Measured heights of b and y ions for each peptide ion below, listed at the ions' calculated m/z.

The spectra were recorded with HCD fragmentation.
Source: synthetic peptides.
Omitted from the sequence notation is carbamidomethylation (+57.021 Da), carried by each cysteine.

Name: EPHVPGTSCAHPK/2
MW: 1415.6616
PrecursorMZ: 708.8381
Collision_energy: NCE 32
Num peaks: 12
244.166 11 y2
364.162 14 b3
381.224 3 y3
463.230 13 b4
595.790 9 y11++
644.317 6 y12++
699.324 1 y6
857.393 3 y8
954.446 100 y9
1053.515 7 y10
1173.511 2 b11
1190.573 2 y11

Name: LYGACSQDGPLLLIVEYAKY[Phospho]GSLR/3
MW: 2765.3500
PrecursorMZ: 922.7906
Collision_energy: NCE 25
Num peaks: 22
277.155 20 b2
334.176 29 b3
405.213 14 b4
432.257 6 y4
565.244 20 b5
633.300 14 y10++
689.842 12 y11++
746.384 20 y12++
802.926 11 y13++
895.361 12 b8
907.994 18 y15++
936.505 53 y16++
994.019 53 y17++
1037.482 8 y8
1058.048 33 y18++
1101.564 100 y19++
1166.524 11 y9
1181.579 67 y20++
1217.098 20 y21++
1245.609 93 y22++
1265.593 13 y10
1378.677 10 y11

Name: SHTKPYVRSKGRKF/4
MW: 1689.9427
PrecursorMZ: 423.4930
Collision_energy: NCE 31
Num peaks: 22
166.086 2 y1
225.098 41 b2
227.624 3 b4++
276.150 2 b5++
294.181 1 y2
323.847 1 b8+++
326.146 8 b3
413.244 28 y10+++
439.770 2 y7++
454.241 3 b4
455.942 3 y11+++
466.597 2 b12+++
489.304 19 y8++
489.625 10 y12+++
507.304 2 y4
509.295 6 b13+++
535.311 9 y13+++
570.835 32 y9++
619.362 100 y10++
683.409 2 y11++
722.431 1 y6
733.933 2 y12++

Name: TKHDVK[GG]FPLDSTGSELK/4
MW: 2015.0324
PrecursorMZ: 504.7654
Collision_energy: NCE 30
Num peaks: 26
147.113 21 y1
230.150 9 b2
238.639 4 y4++
241.622 5 b4++
260.197 32 y2
317.674 10 y6++
324.175 6 b7+++
356.526 8 b8+++
361.190 5 y7++
389.239 6 y3
412.225 11 b6++
432.563 6 b10+++
476.271 24 y4
482.236 12 b4
485.759 34 b7++
533.293 100 y5
534.285 44 b8++
581.304 17 b5
590.827 26 b9++
634.341 42 y6
648.341 27 b10++
691.857 12 b11++
721.373 30 y7
823.442 7 b6
836.400 31 y8
970.510 14 b7

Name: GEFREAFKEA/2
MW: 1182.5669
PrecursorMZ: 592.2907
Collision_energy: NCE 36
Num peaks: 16
187.071 8 b2
219.098 4 y2
334.140 2 b3
345.664 1 b6++
347.193 12 y3
483.246 1 b8++
490.241 15 b4
494.261 1 y4
499.259 3 y8++
547.767 58 b9++
619.283 17 b5
690.321 52 b6
837.389 100 b7
850.442 2 y7
965.484 45 b8
997.510 4 y8

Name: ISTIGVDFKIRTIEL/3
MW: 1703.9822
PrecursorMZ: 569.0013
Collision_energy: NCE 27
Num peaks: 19
132.102 5 y1
201.123 21 b2
261.145 2 y2
302.171 2 b3
510.316 12 y8++
567.830 4 y9++
617.364 3 y10++
631.377 6 y5
645.874 59 y11++
666.388 4 b12++
702.417 36 y12++
744.461 12 y6
752.940 86 y13++
787.451 10 b14++
796.456 100 y14++
872.556 3 y7
1019.625 4 y8
1134.652 7 y9
1290.742 5 y11

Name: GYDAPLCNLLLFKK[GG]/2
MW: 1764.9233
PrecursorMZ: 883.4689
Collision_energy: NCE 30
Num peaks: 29
221.092 23 b2
261.156 32 y1
336.119 100 b3
389.251 47 y2
407.156 15 b4
504.209 5 b5
536.319 47 y3
575.326 2 y8++
617.293 3 b6
631.868 2 y9++
649.403 38 y4
680.394 94 y10++
715.913 23 y11++
762.487 27 y5
773.427 3 y12++
777.324 2 b7
854.958 2 y13++
875.571 10 y6
891.367 2 b8
989.614 17 y7
1004.451 5 b9
1117.535 4 b10
1149.645 29 y8
1230.619 3 b11
1262.729 11 y9
1359.782 65 y10
1377.687 2 b12
1430.819 4 y11
1545.846 4 y12